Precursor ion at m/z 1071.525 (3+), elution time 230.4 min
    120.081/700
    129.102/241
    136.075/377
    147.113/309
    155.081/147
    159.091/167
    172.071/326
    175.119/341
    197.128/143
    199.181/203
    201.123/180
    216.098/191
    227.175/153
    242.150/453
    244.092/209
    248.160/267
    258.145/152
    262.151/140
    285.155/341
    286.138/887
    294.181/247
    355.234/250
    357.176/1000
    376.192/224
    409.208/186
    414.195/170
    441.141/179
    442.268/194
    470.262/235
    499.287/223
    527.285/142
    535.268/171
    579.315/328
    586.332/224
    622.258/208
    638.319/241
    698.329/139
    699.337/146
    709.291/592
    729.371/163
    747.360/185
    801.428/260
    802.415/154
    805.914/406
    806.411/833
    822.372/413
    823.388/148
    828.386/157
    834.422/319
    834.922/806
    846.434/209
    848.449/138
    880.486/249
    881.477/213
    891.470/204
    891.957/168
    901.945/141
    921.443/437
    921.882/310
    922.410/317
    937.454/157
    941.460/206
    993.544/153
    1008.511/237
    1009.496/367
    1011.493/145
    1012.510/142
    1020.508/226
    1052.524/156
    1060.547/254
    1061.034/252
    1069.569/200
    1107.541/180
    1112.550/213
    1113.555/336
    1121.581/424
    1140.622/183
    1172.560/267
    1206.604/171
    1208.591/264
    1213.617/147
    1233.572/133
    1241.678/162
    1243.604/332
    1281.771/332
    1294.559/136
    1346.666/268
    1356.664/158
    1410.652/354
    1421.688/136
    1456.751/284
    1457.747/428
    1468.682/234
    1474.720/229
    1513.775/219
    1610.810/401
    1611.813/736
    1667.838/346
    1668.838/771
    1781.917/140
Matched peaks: 136.08 imm(Y); 172.07 b1; 175.12 y1; 262.15 y2; 285.16 b2; 376.19 y3; 622.26 y5; 709.29 y6; 822.37 y7; 901.95 b14 2+; 921.44 y8; 1020.51 y9; 1107.54 y10; 1208.59 y11; 1233.57 b9; 1243.60 b21-H2O 2+; 1346.67 b10; 1410.65 y13; 1474.72 b11
Suggested sequence: [Carbamyl]-QLYEEEIRELQSQISDTSVVLSMDNSR [fairly confident]
Elemental formula: C133H218N38O52S | Calculated mass: 3211.5303 Da | Matched intensity: 20% | Bonds covered: 16 of 26 | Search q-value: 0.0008 | Order taken from the database: Y3-E9, S12-I14, S15-D16, M23-D24

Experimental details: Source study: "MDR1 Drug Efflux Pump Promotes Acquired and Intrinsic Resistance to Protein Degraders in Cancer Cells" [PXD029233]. Source species: Homo sapiens. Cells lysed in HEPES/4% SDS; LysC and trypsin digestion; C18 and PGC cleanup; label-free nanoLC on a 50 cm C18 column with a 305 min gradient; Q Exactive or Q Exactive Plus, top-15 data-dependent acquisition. The protease here was trypsin. The fragmentation method was HCD.